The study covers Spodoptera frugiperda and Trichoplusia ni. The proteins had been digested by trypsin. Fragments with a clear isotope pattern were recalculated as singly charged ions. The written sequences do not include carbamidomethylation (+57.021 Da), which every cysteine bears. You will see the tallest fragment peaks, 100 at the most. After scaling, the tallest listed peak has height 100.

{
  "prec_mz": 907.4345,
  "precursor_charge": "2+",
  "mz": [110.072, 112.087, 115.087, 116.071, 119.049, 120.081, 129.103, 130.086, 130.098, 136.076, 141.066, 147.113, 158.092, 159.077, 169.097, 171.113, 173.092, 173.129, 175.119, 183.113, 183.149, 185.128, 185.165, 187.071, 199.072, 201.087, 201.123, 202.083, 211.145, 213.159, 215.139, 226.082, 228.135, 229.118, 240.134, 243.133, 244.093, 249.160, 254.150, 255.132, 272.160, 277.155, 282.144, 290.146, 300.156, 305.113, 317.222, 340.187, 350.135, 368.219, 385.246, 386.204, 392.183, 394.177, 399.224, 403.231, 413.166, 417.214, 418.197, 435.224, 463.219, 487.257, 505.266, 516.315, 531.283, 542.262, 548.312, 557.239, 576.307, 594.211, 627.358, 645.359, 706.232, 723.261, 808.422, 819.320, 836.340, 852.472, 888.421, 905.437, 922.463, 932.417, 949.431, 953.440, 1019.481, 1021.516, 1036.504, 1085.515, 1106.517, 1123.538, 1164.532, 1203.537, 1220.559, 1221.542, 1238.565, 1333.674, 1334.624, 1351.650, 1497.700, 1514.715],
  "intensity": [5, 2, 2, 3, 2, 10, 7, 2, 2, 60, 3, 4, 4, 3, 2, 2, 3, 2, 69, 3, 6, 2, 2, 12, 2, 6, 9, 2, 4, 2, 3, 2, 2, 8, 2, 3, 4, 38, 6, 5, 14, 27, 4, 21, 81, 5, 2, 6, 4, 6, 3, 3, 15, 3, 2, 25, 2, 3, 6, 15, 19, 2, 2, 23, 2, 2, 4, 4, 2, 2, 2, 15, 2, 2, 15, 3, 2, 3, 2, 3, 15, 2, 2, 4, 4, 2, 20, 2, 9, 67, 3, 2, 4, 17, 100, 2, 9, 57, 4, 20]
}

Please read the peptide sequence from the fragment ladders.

The neutral mass is 1812.854 Da for the 2+ precursor at m/z 907.4345.

y series, read from the C-terminus, beginning at water plus a proton (19.018):
y1 175.119: +156.101 = R
y2 290.146: +115.027 = D
y3 403.231: +113.085 = L/I
y4 516.315: +113.084 = L/I
y5 645.359: +129.044 = E
y6 808.422: +163.063 = Y
y7 922.463: +114.041 = N
y8 1036.504: +114.041 = N
y9 1123.538: +87.034 = S
y10 1238.565: +115.027 = D
y11 1351.650: +113.085 = L/I
y12 1514.715: +163.065 = Y
Spacing between the final y ion and MH+: 299.15 = maybe L/I + W; order not shown

b ions in order from the N-terminus, measured from a proton (1.007):
b ion 187.071: +186.064 = maybe W, or A + D, or E + G; order not shown
b ion 300.156: +113.085 = L/I
b ion 463.219: +163.063 = Y
b ion 576.307: +113.088 = L/I

The steps fix <gap 186.064>LYLDSNNYELLDR, where a mass stands for residues that they leave open. Read L as L or I.

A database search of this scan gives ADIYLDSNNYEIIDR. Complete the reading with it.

- AD: calculated 186.064, observed 186.064
Its calculated mass is 1812.853 Da, and the precursor gives 1812.854.

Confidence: 0.99
Assignments:
175.12 → y1
290.15 → y2
403.23 → y3
516.32 → y4
645.36 → y5
808.42 → y6
922.46 → y7
1036.50 → y8
1123.54 → y9
1238.57 → y10
1351.65 → y11
1514.72 → y12
187.07 → b2
300.16 → b3
463.22 → b4
576.31 → b5
158.09 → y1-NH3
386.20 → y3-NH3
905.44 → y7-NH3
1019.48 → y8-NH3
1106.52 → y9-NH3
1220.56 → y10-H2O
1221.54 → y10-NH3
1334.62 → y11-NH3
1497.70 → y12-NH3
282.14 → b3-H2O
159.08 → a2
272.16 → a3
435.22 → a4
548.31 → a5
201.12 → int(DI-CO)
202.08 → int(SN)
215.14 → int(EI-CO)
229.12 → int(DI)
243.13 → int(EI)
249.16 → int(IY-CO)
277.16 → int(IY)
392.18 → int(DIY)
505.27 → int(DIYL)
112.09 → immonium R-NH3
136.08 → immonium Y